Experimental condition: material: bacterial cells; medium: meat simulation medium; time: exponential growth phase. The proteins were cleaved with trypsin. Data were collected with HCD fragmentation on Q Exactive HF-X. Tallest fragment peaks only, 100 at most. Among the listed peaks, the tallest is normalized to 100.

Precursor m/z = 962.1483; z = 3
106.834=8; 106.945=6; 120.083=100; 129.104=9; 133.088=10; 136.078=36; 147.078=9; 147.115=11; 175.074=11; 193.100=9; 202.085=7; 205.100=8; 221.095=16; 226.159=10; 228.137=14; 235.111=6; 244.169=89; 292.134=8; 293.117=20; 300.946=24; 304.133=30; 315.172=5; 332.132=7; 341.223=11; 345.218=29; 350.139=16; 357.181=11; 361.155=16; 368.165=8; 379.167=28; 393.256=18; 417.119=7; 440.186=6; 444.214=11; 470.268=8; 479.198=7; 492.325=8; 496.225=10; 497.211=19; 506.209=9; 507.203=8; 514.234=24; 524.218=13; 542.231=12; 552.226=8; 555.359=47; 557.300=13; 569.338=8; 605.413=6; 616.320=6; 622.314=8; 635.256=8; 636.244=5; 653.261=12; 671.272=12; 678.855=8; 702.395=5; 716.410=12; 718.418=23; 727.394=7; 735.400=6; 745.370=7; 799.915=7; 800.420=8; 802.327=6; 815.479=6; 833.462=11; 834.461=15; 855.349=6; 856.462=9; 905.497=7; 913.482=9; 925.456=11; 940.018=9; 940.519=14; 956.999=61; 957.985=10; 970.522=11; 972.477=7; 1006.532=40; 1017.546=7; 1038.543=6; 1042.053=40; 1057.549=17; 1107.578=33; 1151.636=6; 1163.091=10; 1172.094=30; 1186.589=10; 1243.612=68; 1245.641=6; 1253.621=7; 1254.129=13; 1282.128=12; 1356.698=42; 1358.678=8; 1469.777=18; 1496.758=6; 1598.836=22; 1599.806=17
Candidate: SSFGYEMAVSNIEIIGESHDYPITPK [high, 90%]
Chemical formula: C129H194N30O43S | Monoisotopic mass: 2883.3637 Da | Share of listed intensity explained: 77% | Bonds covered: 23 of 25
Peak labels: 147.115 y1 | 244.169 y2 | 345.218 y3 | 555.359 y5 | 718.418 y6 | 833.462 y7 | 970.522 y8 | 1057.549 y9 | 1186.589 y10 | 1243.612 y11 | 622.314 y11^2+ | 1356.698 y12 | 678.855 y12^2+ | 1469.777 y13 | 735.400 y13^2+ | 1598.836 y14 | 799.915 y14^2+ | 856.462 y15^2+ | 913.482 y16^2+ | 956.999 y17^2+ | 1006.532 y18^2+ | 1042.053 y19^2+ | 1107.578 y20^2+ | 1172.094 y21^2+ | 1253.621 y22^2+ | 1282.128 y23^2+ | 175.074 b2 | 379.167 b4 | 542.231 b5 | 671.272 b6 | 802.327 b7 | 129.104 y1-H2O | 226.159 y2-H2O | 1163.091 y21-H2O^2+ | 304.133 b3-H2O | 361.155 b4-H2O | 524.218 b5-H2O | 653.261 b6-H2O | 855.349 b8-H2O | 147.078 a2 | 514.234 a5 | 193.100 int GY-CO | 202.085 int SN | 205.100 int FG | 221.095 int GY | 228.137 int NI | 235.111 int SF | 292.134 int SFG | 293.117 int YE | 315.172 int SNI | 332.132 int EMA | 350.139 int GYE | 357.181 int NIE | 368.165 int FGY | 444.214 int SNIE | 470.268 int NIEI | 497.211 int FGYE | 120.083 F immonium | 136.078 Y immonium | 800.420 y14^2+ isotope | 1254.129 y22^2+ isotope